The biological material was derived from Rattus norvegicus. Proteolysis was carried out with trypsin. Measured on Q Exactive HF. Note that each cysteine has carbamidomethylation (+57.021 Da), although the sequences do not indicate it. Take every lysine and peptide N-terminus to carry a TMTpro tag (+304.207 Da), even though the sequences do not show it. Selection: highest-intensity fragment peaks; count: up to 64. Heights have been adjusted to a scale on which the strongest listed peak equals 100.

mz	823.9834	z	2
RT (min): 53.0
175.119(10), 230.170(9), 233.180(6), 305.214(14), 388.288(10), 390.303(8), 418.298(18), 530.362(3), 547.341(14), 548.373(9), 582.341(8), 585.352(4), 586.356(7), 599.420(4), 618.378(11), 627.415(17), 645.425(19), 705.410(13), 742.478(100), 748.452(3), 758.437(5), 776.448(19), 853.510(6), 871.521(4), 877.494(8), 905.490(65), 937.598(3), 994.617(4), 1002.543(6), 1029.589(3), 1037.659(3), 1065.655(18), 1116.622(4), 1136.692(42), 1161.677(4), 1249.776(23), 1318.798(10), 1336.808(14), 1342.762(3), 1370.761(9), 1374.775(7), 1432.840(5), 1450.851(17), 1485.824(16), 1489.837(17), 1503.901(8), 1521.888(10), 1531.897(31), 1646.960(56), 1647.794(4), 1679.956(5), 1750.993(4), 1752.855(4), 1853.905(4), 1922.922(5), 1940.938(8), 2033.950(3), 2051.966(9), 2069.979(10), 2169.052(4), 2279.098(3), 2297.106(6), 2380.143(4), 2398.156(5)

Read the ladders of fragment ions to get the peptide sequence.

The precursor, m/z 823.9834 with charge state 2+, has neutral mass 1645.952 Da.

From the C-terminus, the y series, with water plus one proton (19.018) as its origin:
y2 548.373: +529.355 = a gap, perhaps K(+304.21) + P
y3 645.425: +97.052 = P
y4 742.478: +97.053 = P
y5 871.521: +129.043 = E
y7 1029.589: +158.068 = a gap, perhaps A + S, or G + T
Step from the last y ion to MH+: 617.37 = a gap of unknown composition

The b series goes from the N-terminus, and its starting value is a proton (1.007):
b1 418.298: +417.291 = L/I with the terminal +304.21
b2 547.341: +129.043 = E
b3 618.378: +71.037 = A
b4 705.410: +87.032 = S
b5 776.448: +71.038 = A
b6 905.490: +129.042 = E
b7 1002.543: +97.053 = P
b9 1531.897: +529.354 = a gap, perhaps K(+304.21) + P
Whole peptide (MH+, less water) minus the last b ion: 97.05 = P

Joining the ladders at b 1531.897 and y 548.373: 432.30 = K(+304.21)

This spectrum was matched to IEASAEPPKP, which has a computed mass of 1645.954 Da. The ladders do not distinguish L from I.

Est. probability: 0.99
Ion assignments: y2 548.373, y3 645.425, y4 742.478, y5 871.521, y7 1029.589, b1 418.298, b2 547.341, b3 618.378, b4 705.410, b5 776.448, b6 905.490, b7 1002.543, b9 1531.897, y2-H2O 530.362, y3-H2O 627.415, y5-H2O 853.510, b5-H2O 758.437, a1 390.303, a5 748.452, a6 877.494, a9 1503.901, prec 1646.960, whole tag 305.214